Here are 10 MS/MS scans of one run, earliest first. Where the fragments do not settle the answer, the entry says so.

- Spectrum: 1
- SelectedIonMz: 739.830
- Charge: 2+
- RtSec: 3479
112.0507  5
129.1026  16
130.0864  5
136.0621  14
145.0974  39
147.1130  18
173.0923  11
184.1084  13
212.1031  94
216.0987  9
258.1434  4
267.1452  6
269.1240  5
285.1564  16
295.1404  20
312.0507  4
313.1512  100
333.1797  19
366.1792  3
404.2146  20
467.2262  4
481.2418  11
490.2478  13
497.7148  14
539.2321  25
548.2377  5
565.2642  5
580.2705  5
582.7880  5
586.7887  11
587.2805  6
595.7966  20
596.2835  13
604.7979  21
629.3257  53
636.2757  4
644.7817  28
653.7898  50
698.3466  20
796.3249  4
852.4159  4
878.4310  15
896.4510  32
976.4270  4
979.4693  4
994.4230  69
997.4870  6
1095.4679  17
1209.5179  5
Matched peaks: 147.11 (y1 +K) | 333.18 (y3 +GE) | 404.21 (y4 +A) | 629.33 (y6 +PQ) | 796.32 (y7 +S(ph)) | 994.42 (y9 +PT) | 497.71 (y9(2+)) | 1095.47 (y10 +T) | 548.24 (y10(2+)) | 1209.52 (y11 +N) | 653.79 (y12(2+) +P) | 173.09 (b2 +TA) | 129.10 (y1-H2O) | 130.09 (y1-NH3) | 258.14 (y2-H2O) | 698.35 (y7-H3PO4) | 896.45 (y9-H3PO4) | 976.43 (y9-H2O) | 997.49 (y10-H3PO4) | 539.23 (y10-H2O(2+)) | 604.80 (y12-H3PO4(2+)) | 644.78 (y12-H2O(2+)) | 366.18 (b4-H2O) | 467.23 (b5-H2O) | 565.26 (b6-NH3) | 145.10 (a2) | 184.11 (internal PN-CO) | 212.10 (internal PN) | 216.10 (internal NT) | 295.14 (internal PNT-H2O) | 313.15 (internal PNT)
Putative peptide: TAPNTPTS(ph)PQAGEK
Confidence in the match: 99%
Alternatives: nothing close
PTMs: phosphorylation on S8
Theoretical neutral mass: 1477.6450 Da
Share of listed intensity explained: 82%

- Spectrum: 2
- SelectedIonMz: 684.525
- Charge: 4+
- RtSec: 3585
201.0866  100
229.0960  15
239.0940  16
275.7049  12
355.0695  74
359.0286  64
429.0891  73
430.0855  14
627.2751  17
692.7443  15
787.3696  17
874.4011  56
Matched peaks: 787.37 (y7) | 874.40 (y8 +S) | 201.09 (b2 +AE)
Putative peptide: AELNGHVS(ph)PSNSDDNNESSSNSQHK as its M+1 isotope
Confidence in the match: 35%
Alternatives: AELN(deam)GHVS(ph)PSNSDDNNESSSNSQHK, 10%; something else, 55%
Deamidation and a 13C precursor both add about 1 Da.

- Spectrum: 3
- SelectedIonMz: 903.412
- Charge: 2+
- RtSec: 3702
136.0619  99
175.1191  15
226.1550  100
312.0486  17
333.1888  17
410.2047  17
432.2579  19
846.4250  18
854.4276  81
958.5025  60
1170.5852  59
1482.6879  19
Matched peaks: 175.12 (y1 +R) | 333.19 (y3 +GT) | 432.26 (y4 +V) | 958.50 (y9) | 1170.59 (y11 +PN(deam)) | 226.16 (b2 +KP) | 1482.69 (y14-H3PO4) | 410.20 (b4-H3PO4) | 854.43 (p-H3PO4(2+))
Putative peptide: KPS(ph)DQPN(deam)GNQVQVGTR
Confidence in the match: 90%
Alternatives: nothing close
PTMs: phosphorylation on S3 and deamidation on N7
Theoretical neutral mass: 1804.8105 Da
Share of listed intensity explained: 74%

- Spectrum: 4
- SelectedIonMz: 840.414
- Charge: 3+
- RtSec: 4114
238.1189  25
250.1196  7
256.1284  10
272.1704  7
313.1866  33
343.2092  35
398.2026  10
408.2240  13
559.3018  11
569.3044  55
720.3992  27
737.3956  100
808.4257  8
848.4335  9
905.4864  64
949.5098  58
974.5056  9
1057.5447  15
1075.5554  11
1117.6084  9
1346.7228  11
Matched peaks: 272.17 (y2 +PR) | 343.21 (y3 +A) | 569.30 (y5 +PE) | 737.40 (y7 +PA) | 808.43 (y8 +A) | 905.49 (y9 +P) | 949.51 (b11) | 1117.61 (b13 +PA) | 559.30 (b13(2+)) | 1346.72 (b16 +SAA) | 974.51 (y10-H3PO4) | 1075.56 (y11-H3PO4) | 238.12 (internal APS-H2O) | 256.13 (internal APS) | 313.19 (internal PSK) | 398.20 (internal PASAA) | 408.22 (internal PAPAA)
Putative peptide: GTAPSKPAPAAPASAATS(ph)PAPAPEAPR
Confidence in the match: 85%
Alternatives: GTAPSKPAPAAPASAAT(ph)SPAPAPEAPR, 5%
Same sequence; the site is what is uncertain.
PTMs: phosphorylation on S18
Theoretical neutral mass: 2518.2217 Da
Share of listed intensity explained: 89%

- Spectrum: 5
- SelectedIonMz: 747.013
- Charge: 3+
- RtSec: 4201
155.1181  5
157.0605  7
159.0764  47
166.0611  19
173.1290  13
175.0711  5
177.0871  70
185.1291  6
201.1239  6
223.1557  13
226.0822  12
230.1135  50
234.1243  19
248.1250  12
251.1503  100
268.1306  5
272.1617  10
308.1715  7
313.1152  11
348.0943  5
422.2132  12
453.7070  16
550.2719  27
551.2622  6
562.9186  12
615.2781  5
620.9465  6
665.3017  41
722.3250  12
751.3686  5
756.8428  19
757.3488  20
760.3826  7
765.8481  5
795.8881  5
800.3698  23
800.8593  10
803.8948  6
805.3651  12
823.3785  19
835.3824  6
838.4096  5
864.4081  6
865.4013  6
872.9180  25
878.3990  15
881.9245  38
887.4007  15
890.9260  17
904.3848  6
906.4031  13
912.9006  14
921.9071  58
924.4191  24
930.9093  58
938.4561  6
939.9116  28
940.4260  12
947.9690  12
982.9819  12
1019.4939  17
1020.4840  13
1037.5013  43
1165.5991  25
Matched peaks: 177.09 (y2 +AS) | 248.13 (y3 +A) | 251.15 (b2 +LH) | 308.17 (b3 +G) | 422.21 (b4 +N) | 550.27 (b5 +Q) | 665.30 (b6 +N(deam)) | 722.33 (b7 +G) | 823.38 (b8 +T) | 924.42 (b9 +T) | 1037.50 (b10 +L) | 1165.60 (b11 +K) | 939.91 (b18(2+)) | 159.08 (y2-H2O) | 230.11 (y3-H2O) | 805.37 (b8-H2O) | 906.40 (b9-H2O) | 453.71 (b9-H2O(2+)) | 1019.49 (b10-H2O) | 1020.48 (b10-NH3) | 760.38 (b15-H2O(2+)) | 803.89 (b16-H2O(2+)) | 890.93 (b18-H3PO4(2+)) | 930.91 (b18-H2O(2+)) | 982.98 (b20-H3PO4(2+)) | 223.16 (a2) | 157.06 (internal SS-H2O) | 175.07 (internal SS) | 185.13 (internal IA)
Putative peptide: LHGNQN(deam)GTTLKSPTSSSS(ph)IAAS
Confidence in the match: 90%
Alternatives: nothing close
PTMs: deamidation on N6 and phosphorylation on S18
Theoretical neutral mass: 2238.0165 Da
Share of listed intensity explained: 62%

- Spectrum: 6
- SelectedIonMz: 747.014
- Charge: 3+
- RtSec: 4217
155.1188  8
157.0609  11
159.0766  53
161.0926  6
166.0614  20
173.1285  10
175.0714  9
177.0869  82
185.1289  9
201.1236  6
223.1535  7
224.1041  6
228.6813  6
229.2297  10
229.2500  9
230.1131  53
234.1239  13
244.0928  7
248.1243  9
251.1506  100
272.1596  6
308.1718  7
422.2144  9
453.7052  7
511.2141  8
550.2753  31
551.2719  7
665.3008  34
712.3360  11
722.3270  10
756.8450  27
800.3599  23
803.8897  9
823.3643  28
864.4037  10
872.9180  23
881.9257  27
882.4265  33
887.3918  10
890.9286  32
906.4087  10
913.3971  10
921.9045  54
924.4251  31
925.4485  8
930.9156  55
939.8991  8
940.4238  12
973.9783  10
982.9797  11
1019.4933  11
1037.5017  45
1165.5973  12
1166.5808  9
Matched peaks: 177.09 (y2 +AS) | 248.12 (y3 +A) | 251.15 (b2 +LH) | 308.17 (b3 +G) | 422.21 (b4 +N) | 550.28 (b5 +Q) | 665.30 (b6 +N(deam)) | 722.33 (b7 +G) | 159.08 (y2-H2O) | 230.11 (y3-H2O) | 906.41 (b9-H3PO4) | 453.71 (b9-H3PO4(2+)) | 1019.49 (b10-H3PO4) | 756.85 (b14-H2O(2+)) | 800.36 (b15-H2O(2+)) | 803.89 (b16-H3PO4(2+)) | 887.39 (b17-H2O(2+)) | 890.93 (b18-H3PO4(2+)) | 930.92 (b18-H2O(2+)) | 982.98 (b20-H3PO4(2+)) | 223.15 (a2) | 157.06 (internal SS-H2O) | 173.13 (internal SI-CO) | 175.07 (internal SS) | 185.13 (internal IA) | 201.12 (internal SI) | 244.09 (internal QN(deam)) | 272.16 (internal SIA)
Putative peptide: LHGNQN(deam)GT(ph)TLKSPTSSSSIAAS
Confidence in the match: 90%
Alternatives: nothing close
PTMs: deamidation on N6 and phosphorylation on T8
Theoretical neutral mass: 2238.0165 Da
Share of listed intensity explained: 60%

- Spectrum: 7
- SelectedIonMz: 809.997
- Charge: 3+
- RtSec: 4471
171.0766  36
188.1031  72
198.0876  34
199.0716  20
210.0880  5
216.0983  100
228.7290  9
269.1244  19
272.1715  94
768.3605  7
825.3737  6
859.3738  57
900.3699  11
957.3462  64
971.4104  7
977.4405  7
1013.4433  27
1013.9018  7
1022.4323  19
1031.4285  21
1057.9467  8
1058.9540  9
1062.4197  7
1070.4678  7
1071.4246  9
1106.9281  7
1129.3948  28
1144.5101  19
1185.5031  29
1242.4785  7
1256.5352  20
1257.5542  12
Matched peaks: 272.17 (y2 +PR) | 957.35 (y8) | 1129.39 (y10 +GD) | 1242.48 (y11 +L) | 1013.90 (y19(2+)) | 216.10 (b2 +NT) | 1185.50 (b12) | 859.37 (y8-H3PO4) | 1031.43 (y10-H3PO4) | 1144.51 (y11-H3PO4) | 1062.42 (y20-NH3(2+)) | 198.09 (b2-H2O) | 199.07 (b2-NH3) | 269.12 (b3-H2O) | 188.10 (a2)
Putative peptide: NTANGSTSSDHLLGDPSSSC(cam)S(ph)PR as its M+1 isotope
Confidence in the match: 65%
Alternatives: NTAN(deam)GSTSSDHLLGDPS(ph)SSC(cam)SPR, 10%; NTANGSTSSDHLLGDPSSS(ph)C(cam)SPR as its M+1 isotope, 5%; NTANGSTSSDHLLGDPSS(ph)SC(cam)SPR as its M+1 isotope, 5%; something else, 15%

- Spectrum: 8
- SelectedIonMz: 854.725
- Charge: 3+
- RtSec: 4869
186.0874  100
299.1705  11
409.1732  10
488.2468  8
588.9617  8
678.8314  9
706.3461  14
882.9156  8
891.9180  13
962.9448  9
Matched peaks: 409.17 (y3 +M(ox)DK) | 706.35 (y6 +PSI) | 186.09 (b2 +GQ) | 299.17 (b3 +I)
Putative peptide: GQITAAGTPTGTLNGHGPGS(ph)PSIM(ox)DK as its M+1 isotope
Confidence in the match: 25%
Alternatives: GQITAAGT(ph)PTGTLNGHGPGSPSIM(ox)DK as its M+1 isotope, 15%; GQIT(ph)AAGTPTGTLN(deam)GHGPGSPSIM(ox)DK, 10%; something else, 50%

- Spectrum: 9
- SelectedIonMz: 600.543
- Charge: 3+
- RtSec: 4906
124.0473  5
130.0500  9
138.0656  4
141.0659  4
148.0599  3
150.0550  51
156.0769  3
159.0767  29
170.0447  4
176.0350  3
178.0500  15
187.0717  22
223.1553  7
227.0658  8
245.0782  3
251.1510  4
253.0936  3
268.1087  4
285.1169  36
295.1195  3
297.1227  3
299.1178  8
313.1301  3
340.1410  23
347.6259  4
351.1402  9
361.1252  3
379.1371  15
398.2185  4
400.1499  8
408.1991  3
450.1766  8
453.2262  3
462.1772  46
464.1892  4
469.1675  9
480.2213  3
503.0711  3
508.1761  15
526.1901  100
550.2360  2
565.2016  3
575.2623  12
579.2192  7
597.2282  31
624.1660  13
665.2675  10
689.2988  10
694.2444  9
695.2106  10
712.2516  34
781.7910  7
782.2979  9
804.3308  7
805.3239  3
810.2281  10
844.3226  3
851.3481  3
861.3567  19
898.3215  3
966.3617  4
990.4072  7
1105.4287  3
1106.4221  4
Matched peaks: none made
Putative peptide: unknown

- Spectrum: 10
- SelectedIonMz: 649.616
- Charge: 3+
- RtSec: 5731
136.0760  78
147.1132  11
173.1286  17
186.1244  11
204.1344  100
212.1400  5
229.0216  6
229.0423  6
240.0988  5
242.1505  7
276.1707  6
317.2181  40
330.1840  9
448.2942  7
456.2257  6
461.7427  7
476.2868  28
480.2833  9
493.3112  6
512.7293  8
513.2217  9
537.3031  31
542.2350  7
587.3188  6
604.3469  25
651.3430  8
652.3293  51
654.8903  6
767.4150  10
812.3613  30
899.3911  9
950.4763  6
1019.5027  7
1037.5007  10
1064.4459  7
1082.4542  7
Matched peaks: 147.11 (y1 +K) | 204.13 (y2 +G) | 317.22 (y3 +L) | 480.28 (y4 +Y) | 537.30 (y5 +G) | 652.33 (y6 +N(deam)) | 812.36 (y7 +C(cam)) | 276.17 (b2 +KF) | 476.29 (b4 +SI) | 604.35 (b5 +Q) | 767.42 (b6 +Y) | 186.12 (y2-H2O) | 513.22 (y10-H3PO4(2+)) | 1082.45 (y11-H3PO4) | 587.32 (b5-NH3) | 950.48 (b9-H2O) | 1037.50 (b10-H3PO4) | 448.29 (a4) | 242.15 (internal IQ) | 136.08 (immonium Y)
Putative peptide: KFSIQYGSGS(ph)C(cam)N(deam)GYLGK
Confidence in the match: 85%
Alternatives: something else, 15%
PTMs: phosphorylation on S10, carbamidomethylation on C11 and deamidation on N12
Theoretical neutral mass: 1945.8281 Da
Share of listed intensity explained: 80%

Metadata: Source organism: Caenorhabditis elegans. Recorded for this sample: material: whole animals, neuronal proteins labelled by TurboID; genotype: pkc-1(nj3) loss of function; pan-neuronal TurboID; time: young adult; extract: streptavidin-enriched proteins, phosphopeptides. Cleaved with trypsin. Instrument = Q Exactive HF; fragmentation = HCD.